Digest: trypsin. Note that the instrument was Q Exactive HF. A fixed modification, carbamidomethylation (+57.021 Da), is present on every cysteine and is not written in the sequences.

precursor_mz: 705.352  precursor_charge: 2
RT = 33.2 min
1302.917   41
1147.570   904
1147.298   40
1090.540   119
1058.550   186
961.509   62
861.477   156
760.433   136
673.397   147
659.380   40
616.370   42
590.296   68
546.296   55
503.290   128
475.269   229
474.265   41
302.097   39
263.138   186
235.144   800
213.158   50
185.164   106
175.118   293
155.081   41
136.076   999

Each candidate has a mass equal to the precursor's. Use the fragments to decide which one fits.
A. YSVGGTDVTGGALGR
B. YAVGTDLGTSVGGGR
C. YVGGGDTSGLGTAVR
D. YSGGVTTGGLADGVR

C, i.e. YVGGGDTSGLGTAVR.

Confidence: 0.99
What each peak is:
Imm-Y	136.08
y1	175.12
a2	235.14
b2	263.14
y5	503.29
y6	616.37
y7	673.40
y8	760.43
y9	861.48
y12	1090.54
y13	1147.57